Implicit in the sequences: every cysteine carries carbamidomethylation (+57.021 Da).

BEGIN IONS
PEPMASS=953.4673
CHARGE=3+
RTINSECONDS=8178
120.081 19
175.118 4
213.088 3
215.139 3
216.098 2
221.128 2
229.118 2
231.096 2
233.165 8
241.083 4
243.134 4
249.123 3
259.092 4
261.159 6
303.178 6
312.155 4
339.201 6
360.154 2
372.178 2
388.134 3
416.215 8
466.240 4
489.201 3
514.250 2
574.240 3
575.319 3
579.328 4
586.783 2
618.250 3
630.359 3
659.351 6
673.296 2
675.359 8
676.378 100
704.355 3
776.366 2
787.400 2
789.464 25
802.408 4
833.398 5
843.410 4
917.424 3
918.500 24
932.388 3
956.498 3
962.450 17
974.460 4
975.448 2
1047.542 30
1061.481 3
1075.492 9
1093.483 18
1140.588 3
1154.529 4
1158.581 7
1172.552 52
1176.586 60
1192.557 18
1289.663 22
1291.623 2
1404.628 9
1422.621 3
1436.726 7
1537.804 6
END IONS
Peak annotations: y1 at 175.118; y3 at 466.240; y4 at 579.328; y5 at 676.378; y6 at 789.464; y7 at 918.500; y8 at 1047.542; y9 at 1176.586; y10 at 1289.663; y11 at 1436.726; y12 at 1537.804; b2 at 261.159; b5 at 575.319; b6 at 704.355; b7 at 833.398; b8 at 962.450; b9 at 1093.483; b10 at 1192.557; b12 at 1422.621; y5-17 at 659.351; y9-18 at 1158.581; b9-18 at 1075.492; b12-18 at 1404.628; a2 at 233.165; internal-ET-18 at 213.088; internal-IE-28 at 215.139; internal-SQ at 216.098; internal-TF-28 at 221.128; internal-VE at 229.118; internal-ET at 231.096; internal-EE-18 at 241.083; internal-IE at 243.134; internal-TF at 249.123; internal-EE at 259.092; internal-PLQ at 339.201; internal-IEE at 372.178; internal-EEE at 388.134; internal-EEMV at 489.201; imm F at 120.081
Peptide matches: {"LFSQVEEEMVETFIEEEIPLQYR": "very strong"}
Elemental formula: C129H196N28O43S | Monoisotopic mass: 2857.3732 Da | Precursor mass error: +2.4 ppm | Share of listed intensity explained: 77% | Measured neutral mass: 2857.380 Da

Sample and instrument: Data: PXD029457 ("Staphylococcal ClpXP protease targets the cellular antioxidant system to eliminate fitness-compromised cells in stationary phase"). Biological source: Staphylococcus aureus. Enzymatic digestion was performed using trypsin. Instrument = Orbitrap Fusion Lumos.